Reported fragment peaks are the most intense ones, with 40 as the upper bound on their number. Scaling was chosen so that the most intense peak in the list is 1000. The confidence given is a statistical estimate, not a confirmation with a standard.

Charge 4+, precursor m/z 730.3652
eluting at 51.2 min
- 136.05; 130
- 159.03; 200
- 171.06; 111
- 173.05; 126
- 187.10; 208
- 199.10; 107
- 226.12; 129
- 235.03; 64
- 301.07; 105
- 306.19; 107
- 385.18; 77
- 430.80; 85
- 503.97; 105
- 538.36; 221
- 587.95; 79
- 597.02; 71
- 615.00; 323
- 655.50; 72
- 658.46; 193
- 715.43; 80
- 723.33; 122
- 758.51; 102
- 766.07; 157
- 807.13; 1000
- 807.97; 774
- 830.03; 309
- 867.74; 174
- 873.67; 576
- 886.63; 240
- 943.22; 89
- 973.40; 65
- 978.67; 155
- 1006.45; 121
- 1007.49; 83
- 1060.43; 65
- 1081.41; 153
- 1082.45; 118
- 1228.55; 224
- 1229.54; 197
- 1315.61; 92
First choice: DANPTPTRDLPQPSLSPASLHSQGFER - fairly confident
Chemical formula: C125H196N38O43
Theoretical neutral mass: 2917.4318 Da
Precursor error: -0.1 ppm
Bonds covered: 11 of 26
Source protein: Oxysterol-binding protein-related protein 8 (Osbpl8, B9EJ86)
Residues: 50-76
Ions assigned: 159.03 a2; 187.10 b2; 226.12 y3++; 301.07 b3; 430.80 y7++; 538.36 y15+++; 615.00 y11++; 658.46 y12++; 723.33 y6; 758.51 y14++; 807.13 y15++; 873.67 y24+++; 1060.43 y9; 1081.41 b10; 1082.45 b10 M+1; 1228.55 y11; 1229.54 y11 M+1; 1315.61 y12

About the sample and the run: The sample originates from Mus musculus. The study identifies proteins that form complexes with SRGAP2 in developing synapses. Conditions of this sample: strain: Swiss; material: brain synaptic membrane fraction; time: postnatal day 15; extract: co-immunoprecipitation, on-bead tryptic digest. The protein sample was treated with trypsin for digestion. Spectra were acquired by HCD fragmentation; the instrument was Orbitrap Fusion. Fragment m/z values are accurate only to about 0.5.